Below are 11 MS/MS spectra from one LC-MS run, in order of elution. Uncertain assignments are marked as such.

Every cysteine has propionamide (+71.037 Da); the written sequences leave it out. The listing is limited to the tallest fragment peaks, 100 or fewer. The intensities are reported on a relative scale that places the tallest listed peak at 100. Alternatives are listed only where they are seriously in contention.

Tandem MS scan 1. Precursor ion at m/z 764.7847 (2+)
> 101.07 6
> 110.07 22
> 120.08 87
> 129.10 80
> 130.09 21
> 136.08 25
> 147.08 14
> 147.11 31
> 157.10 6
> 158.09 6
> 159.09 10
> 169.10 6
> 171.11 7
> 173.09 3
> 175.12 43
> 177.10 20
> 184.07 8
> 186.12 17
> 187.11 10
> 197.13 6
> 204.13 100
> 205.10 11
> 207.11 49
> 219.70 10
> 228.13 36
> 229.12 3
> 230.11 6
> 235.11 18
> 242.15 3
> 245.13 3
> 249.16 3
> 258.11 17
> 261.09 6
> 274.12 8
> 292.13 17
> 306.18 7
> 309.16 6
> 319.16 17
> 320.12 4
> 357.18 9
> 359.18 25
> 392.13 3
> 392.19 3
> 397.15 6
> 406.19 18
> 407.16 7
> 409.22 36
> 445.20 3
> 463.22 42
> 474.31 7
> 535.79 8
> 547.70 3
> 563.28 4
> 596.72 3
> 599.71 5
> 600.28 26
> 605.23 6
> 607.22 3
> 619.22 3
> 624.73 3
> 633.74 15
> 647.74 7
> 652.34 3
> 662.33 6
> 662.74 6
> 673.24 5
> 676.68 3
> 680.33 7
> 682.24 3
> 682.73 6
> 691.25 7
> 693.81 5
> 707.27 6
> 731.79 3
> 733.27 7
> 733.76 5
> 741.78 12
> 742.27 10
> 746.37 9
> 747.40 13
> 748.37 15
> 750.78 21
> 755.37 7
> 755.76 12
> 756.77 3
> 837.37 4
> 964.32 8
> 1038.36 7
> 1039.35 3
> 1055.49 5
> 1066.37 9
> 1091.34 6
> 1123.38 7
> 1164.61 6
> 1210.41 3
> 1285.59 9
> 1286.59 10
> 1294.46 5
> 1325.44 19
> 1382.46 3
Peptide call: no reliable match

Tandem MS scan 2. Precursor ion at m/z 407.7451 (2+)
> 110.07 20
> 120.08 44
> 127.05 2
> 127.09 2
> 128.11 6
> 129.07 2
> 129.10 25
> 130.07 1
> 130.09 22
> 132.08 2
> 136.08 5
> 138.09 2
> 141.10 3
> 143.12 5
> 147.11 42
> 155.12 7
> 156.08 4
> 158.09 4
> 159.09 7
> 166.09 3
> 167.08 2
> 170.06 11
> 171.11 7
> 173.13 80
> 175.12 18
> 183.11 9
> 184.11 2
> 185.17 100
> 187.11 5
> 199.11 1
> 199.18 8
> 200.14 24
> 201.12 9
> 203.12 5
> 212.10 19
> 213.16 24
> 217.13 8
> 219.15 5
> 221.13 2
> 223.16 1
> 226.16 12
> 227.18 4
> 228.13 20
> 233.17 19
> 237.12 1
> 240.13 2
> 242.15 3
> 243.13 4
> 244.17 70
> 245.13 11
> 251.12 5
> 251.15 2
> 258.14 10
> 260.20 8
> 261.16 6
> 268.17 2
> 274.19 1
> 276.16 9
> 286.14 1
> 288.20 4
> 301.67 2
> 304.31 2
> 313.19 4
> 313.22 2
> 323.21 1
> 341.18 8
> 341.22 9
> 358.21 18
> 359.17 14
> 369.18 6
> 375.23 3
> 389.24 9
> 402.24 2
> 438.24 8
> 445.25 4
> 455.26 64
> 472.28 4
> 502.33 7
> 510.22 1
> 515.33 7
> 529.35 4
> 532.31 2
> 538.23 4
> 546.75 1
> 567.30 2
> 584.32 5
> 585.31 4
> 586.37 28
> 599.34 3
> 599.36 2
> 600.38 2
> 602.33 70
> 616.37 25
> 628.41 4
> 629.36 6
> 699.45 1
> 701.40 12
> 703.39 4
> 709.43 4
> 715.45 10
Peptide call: LVFPNPK (near certain, 98%)
Monoisotopic mass: 813.4749 Da | Matched intensity: 54% | Order not shown by the fragments: none
Fragment ions:
147.11,y1
244.17,y2
358.21,y3
455.26,y4
228.13,y4^2
602.33,y5
301.67,y5^2
701.40,y6
213.16,b2
129.10,y1-18
130.09,y1-17
226.16,y2-18
341.18,y3-17
438.24,y4-17
585.31,y5-17
185.17,a2
184.11,int(PN-28)
212.10,int(PN)
217.13,int(FP-28)
245.13,int(FP)
359.17,int(FPN)
120.08,immonium F

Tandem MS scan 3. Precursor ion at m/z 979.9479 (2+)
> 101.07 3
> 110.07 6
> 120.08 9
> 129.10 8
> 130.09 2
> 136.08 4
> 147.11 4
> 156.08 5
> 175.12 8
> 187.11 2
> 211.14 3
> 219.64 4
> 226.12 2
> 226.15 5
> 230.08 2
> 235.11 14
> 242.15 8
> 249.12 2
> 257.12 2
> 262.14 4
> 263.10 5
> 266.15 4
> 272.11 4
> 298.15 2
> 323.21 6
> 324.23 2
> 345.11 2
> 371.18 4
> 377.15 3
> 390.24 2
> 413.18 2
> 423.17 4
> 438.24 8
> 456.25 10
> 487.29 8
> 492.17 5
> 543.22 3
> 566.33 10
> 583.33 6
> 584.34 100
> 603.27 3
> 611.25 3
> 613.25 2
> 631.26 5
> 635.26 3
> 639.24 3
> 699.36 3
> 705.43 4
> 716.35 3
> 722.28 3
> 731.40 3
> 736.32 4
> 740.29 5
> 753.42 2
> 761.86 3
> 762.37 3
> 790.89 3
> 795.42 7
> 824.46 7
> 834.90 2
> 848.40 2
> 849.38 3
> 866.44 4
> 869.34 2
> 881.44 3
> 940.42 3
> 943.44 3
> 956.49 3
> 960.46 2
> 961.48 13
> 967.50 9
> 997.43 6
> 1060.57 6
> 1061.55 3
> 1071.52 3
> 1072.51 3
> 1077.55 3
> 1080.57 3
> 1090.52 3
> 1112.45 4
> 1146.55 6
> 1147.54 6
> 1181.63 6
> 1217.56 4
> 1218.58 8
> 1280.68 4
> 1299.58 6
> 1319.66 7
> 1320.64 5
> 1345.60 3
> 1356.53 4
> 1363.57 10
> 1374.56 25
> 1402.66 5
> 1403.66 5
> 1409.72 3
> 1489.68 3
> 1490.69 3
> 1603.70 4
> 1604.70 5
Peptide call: no reliable match

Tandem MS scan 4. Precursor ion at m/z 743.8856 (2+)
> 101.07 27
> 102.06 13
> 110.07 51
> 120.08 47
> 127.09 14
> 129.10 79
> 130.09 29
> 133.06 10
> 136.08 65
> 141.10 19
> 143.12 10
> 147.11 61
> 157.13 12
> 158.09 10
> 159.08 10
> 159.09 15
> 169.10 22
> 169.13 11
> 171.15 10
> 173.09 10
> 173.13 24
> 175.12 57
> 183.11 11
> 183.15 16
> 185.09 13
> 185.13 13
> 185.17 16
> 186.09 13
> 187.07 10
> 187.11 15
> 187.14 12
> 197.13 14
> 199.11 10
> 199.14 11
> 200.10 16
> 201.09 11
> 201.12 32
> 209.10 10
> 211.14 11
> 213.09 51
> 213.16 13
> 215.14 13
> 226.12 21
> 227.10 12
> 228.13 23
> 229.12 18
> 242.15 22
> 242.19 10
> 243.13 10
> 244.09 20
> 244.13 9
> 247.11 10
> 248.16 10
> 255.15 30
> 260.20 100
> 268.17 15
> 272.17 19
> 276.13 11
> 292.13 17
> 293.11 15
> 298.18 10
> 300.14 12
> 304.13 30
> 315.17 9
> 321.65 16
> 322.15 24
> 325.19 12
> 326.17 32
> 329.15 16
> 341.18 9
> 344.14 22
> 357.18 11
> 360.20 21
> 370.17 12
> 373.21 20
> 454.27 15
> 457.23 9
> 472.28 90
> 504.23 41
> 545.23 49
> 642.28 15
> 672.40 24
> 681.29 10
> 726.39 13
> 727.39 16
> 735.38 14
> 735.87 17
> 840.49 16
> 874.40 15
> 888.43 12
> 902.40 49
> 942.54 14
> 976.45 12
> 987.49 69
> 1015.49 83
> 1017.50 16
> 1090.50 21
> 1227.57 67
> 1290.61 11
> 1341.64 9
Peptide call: RGDSEPPYLPDLK (very likely, 95%)
Monoisotopic mass: 1485.7464 Da | Matched intensity: 39% | Order not shown by the fragments: R1-E5, P10-D11
Fragment ions:
147.11,y1
260.20,y2
472.28,y4
942.54,y8
545.23,b5
642.28,b6
321.65,b6^2
370.17,b7^2
902.40,b8
1015.49,b9
1227.57,b11
129.10,y1-18
130.09,y1-17
242.19,y2-18
454.27,y4-18
874.40,a8
987.49,a9
326.17,int(LPD)
102.06,immonium E
136.08,immonium Y

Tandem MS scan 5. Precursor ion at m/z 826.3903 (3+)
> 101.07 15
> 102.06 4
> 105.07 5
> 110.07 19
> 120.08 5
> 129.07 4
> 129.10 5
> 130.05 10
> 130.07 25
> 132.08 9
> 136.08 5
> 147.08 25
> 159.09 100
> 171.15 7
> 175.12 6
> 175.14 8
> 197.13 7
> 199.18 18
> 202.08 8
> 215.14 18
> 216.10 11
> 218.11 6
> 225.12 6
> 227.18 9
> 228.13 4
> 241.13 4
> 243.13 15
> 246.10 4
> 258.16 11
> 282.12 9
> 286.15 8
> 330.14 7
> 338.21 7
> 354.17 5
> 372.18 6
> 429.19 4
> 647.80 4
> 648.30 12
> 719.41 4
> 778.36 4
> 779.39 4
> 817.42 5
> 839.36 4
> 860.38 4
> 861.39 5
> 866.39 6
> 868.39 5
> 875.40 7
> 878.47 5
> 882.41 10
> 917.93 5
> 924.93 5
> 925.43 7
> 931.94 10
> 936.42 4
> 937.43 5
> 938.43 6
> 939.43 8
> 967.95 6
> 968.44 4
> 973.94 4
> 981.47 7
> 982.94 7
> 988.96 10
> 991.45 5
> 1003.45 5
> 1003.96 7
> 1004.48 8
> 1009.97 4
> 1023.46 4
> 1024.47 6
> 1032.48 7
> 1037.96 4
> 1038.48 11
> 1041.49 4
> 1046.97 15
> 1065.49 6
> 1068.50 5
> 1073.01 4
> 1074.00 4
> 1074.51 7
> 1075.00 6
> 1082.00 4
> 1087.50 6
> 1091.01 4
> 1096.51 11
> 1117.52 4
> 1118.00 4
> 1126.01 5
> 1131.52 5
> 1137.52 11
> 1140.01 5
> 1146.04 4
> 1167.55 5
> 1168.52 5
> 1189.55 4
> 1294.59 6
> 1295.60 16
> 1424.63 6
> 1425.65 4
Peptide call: no peptide assigned

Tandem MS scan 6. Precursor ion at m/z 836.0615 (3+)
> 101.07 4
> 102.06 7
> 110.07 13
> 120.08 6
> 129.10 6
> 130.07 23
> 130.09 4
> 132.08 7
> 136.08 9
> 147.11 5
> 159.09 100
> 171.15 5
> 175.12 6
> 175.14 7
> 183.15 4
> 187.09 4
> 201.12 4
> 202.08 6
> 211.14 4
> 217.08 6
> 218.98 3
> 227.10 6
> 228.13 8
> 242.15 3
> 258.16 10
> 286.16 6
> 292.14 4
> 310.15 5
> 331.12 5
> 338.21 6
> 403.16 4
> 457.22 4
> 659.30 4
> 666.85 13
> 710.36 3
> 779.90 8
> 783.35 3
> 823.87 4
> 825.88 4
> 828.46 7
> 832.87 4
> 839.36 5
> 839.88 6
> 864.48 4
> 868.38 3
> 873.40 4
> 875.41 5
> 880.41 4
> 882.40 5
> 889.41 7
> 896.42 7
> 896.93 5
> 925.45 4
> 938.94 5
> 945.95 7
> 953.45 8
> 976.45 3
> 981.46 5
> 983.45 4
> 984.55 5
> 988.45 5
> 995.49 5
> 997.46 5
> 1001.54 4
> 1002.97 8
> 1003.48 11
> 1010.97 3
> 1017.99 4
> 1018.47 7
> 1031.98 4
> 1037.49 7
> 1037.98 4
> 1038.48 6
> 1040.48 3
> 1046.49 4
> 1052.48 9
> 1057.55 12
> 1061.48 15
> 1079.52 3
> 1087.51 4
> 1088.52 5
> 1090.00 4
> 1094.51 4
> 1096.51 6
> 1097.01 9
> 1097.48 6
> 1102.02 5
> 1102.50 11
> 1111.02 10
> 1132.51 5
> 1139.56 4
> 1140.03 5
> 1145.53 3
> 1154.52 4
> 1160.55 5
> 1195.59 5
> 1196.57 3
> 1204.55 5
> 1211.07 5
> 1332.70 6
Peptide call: no confident match

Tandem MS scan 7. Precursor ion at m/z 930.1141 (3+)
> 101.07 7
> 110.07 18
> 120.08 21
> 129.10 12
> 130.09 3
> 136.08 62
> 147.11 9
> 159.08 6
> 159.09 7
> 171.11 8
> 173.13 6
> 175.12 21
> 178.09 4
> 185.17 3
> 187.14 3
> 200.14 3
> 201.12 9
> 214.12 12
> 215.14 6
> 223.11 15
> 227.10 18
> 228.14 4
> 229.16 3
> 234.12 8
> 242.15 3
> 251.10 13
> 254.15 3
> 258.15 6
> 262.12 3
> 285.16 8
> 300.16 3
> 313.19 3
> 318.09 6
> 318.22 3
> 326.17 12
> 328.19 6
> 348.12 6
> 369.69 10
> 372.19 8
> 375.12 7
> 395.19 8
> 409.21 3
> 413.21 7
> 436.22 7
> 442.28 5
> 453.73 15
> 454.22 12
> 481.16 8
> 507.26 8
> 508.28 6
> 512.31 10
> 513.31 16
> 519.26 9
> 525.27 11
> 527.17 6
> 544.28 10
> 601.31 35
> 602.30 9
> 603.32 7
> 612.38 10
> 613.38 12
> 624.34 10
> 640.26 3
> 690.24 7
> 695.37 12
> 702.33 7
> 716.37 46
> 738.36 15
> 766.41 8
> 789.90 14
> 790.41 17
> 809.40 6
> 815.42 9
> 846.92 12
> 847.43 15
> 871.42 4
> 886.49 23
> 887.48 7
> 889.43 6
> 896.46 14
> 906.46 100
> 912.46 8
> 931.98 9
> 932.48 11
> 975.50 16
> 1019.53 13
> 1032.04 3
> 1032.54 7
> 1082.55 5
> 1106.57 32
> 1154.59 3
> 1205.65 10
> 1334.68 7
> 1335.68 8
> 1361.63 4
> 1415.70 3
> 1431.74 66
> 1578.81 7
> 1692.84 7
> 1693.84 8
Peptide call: no confident match

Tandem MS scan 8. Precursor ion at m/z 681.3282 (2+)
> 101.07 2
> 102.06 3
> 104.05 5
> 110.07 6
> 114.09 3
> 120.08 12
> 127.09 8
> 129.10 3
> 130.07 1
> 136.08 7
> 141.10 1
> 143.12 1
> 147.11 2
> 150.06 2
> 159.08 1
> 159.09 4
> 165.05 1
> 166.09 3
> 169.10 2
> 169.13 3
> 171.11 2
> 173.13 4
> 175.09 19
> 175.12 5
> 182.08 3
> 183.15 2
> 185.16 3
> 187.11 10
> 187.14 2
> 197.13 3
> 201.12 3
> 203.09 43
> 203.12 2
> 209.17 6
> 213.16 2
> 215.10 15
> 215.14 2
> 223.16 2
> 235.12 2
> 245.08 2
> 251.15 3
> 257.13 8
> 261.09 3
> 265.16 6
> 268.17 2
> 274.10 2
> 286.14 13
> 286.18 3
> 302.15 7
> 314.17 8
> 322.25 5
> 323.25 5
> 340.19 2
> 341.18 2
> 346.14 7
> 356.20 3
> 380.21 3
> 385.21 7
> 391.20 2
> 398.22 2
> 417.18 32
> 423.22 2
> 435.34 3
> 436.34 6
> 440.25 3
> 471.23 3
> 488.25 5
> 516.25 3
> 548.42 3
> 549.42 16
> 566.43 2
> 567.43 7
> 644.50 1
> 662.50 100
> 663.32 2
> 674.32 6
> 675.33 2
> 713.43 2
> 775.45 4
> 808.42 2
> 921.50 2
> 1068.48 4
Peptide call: no peptide assigned

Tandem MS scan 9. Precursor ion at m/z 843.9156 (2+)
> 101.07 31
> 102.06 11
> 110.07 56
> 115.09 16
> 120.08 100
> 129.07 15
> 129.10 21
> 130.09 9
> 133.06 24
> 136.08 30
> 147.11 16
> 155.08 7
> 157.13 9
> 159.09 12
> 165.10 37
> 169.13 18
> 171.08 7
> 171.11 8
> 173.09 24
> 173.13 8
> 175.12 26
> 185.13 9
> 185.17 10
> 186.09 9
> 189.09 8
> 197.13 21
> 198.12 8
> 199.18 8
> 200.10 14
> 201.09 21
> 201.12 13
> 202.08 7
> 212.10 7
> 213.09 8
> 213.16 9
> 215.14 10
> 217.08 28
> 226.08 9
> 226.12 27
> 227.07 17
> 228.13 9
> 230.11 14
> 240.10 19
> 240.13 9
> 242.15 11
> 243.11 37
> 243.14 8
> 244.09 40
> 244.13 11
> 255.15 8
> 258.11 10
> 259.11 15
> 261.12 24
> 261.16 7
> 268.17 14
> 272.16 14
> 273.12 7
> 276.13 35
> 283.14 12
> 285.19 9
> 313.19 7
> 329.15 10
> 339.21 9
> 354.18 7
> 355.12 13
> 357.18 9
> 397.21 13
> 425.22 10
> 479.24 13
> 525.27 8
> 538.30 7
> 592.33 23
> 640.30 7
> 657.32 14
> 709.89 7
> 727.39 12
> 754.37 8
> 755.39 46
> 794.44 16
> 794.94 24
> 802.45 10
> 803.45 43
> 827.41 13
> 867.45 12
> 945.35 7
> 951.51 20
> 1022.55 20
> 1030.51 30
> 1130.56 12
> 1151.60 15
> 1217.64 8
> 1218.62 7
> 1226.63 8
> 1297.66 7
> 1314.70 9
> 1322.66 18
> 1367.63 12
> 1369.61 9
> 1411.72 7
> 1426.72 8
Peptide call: no confident match

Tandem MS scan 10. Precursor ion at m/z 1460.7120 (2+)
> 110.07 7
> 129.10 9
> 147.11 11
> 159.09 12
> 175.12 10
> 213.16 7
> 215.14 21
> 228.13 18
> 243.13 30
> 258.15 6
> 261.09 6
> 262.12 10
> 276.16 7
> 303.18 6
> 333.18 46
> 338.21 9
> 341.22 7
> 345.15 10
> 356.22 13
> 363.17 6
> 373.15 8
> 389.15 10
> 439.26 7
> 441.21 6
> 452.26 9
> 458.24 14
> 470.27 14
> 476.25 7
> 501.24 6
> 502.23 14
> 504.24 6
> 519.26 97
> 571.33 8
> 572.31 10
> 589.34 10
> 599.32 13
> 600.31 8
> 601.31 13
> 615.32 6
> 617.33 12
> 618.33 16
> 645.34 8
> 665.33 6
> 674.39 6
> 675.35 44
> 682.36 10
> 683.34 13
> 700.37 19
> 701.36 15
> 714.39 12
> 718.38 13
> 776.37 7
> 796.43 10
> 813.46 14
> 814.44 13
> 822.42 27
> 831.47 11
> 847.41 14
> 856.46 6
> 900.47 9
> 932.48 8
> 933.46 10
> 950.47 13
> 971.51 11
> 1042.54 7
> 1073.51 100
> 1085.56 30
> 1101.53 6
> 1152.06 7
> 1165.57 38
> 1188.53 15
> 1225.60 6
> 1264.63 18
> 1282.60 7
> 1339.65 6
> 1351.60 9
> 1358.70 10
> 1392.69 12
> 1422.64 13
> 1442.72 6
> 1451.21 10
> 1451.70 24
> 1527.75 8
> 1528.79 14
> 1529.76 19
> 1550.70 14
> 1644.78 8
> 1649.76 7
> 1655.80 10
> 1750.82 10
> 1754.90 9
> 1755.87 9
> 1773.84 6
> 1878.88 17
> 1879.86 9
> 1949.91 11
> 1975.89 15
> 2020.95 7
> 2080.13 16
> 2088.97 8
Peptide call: VLMEQLWAAGATVQAYDPEAMNEVQR (near certain, 99%)
Monoisotopic mass: 2919.3895 Da | Matched intensity: 27% | Order not shown by the fragments: V1-L2, M3-Q5, G10-A11, P18-E19, N22-V24
Fragment ions:
175.12,y1
303.18,y2
645.34,y5
776.37,y6
847.41,y7
1073.51,y9
1188.53,y10
1351.60,y11
1422.64,y12
1550.70,y13
1649.76,y14
1750.82,y15
1878.88,y17
1949.91,y18
2020.95,y19
213.16,b2
601.31,b5
714.39,b6
900.47,b7
971.51,b8
1042.54,b9
1152.06,y21-17^2
1451.70,p-18^2
363.17,int(QAY)
502.23,int(LMEQ)
159.09,immonium W
Likely co-fragmented peptide: ELLNFTLLSDEDHQVSQQFGVWGEK (2+, m/z 1460.21): y1 147.11, b2 243.13, y2 276.16, y3 333.18, b3 356.22, y4 519.26, b5 617.33, y5 618.33, y6 675.35, b6 718.38, y7 822.42, b7 831.47, y8 950.47, y10 1165.57, y11 1264.63, y12 1392.69, b13 1527.75, y13 1529.76, y14 1644.78, b14 1655.80, y17 1975.89, y18 2088.97

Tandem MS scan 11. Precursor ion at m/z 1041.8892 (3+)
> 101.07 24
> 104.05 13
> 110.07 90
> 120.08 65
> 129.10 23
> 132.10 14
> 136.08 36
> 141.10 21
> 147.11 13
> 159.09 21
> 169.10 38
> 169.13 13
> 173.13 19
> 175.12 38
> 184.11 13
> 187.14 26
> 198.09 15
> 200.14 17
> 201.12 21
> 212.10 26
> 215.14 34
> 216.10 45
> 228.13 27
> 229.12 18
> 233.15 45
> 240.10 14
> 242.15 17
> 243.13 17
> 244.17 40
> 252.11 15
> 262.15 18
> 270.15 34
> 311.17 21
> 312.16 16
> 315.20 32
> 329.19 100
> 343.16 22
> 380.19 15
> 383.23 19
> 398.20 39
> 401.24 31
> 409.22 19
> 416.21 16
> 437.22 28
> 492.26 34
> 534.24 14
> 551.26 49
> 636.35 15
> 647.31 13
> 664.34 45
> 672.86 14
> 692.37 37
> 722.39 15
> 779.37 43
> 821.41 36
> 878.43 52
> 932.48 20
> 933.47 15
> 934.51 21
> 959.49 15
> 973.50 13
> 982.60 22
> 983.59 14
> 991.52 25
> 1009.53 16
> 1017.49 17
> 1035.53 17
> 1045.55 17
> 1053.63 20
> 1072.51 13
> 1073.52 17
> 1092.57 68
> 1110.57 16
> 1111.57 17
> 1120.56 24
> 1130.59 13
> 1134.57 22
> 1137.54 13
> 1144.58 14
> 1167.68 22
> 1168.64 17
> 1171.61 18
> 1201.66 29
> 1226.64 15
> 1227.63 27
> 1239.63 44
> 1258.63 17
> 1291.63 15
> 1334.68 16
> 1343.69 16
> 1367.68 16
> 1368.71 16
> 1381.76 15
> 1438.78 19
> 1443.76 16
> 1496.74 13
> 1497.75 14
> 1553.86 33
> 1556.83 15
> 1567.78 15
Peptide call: LGSGGVMLPNHAPLVIAEQFGTLESLYPGR (very likely, 90%)
Monoisotopic mass: 3122.6223 Da | Matched intensity: 32% | Order not shown by the fragments: L1-A12, P13-L14, S25-L26, P28-G29
Fragment ions:
175.12,y1
329.19,y3
492.26,y4
692.37,y6
821.41,y7
934.51,y8
1035.53,y9
1092.57,y10
1239.63,y11
1367.68,y12
1496.74,y13
1567.78,y14
1134.57,b12
672.86,b14^2
1443.76,b15
722.39,b15^2
664.34,b14-17^2
101.07,immonium Q
104.05,immonium M
110.07,immonium H
120.08,immonium F
136.08,immonium Y
1497.75,y13 M+1

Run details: Protein cleavage by trypsin. These spectra were measured on Q Exactive.